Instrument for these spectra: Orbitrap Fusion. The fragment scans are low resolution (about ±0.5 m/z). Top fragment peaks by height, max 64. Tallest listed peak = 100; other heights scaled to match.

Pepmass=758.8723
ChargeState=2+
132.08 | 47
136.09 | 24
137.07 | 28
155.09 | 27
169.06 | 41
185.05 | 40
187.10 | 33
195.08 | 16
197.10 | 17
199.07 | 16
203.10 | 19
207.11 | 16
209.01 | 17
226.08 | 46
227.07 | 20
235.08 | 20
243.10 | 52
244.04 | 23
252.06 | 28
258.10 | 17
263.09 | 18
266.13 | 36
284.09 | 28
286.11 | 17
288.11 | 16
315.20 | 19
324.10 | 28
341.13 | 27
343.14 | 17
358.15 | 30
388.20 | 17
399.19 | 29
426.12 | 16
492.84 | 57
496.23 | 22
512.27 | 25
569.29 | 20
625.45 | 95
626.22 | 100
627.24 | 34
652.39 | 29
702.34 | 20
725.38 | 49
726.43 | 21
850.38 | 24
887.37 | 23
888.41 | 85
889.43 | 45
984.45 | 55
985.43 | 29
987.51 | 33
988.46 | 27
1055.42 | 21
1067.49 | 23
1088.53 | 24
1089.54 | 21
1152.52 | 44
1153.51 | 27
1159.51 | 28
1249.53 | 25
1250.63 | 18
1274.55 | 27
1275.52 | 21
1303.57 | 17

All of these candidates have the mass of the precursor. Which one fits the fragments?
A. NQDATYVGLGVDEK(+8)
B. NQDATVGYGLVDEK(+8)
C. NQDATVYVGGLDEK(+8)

(C)
Series b and y, matched ions: 11 for A, 11 for B and 15 for C.

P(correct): 99%
What each peak is: {"immonium Y": 136.09, "y1-H2O": 137.07, "y1": 155.09, "b2-NH3": 226.08, "b2": 243.10, "y2-H2O": 266.13, "y2": 284.09, "b3-NH3": 341.13, "b3": 358.15, "y3": 399.19, "y4": 512.27, "y5": 569.29, "y6": 626.22, "y6 13C": 627.24, "y7": 725.38, "y7 13C": 726.43, "y8": 888.41, "y8 13C": 889.43, "y9": 987.51, "y10": 1088.53, "y11": 1159.51, "y12": 1274.55, "y12 13C": 1275.52}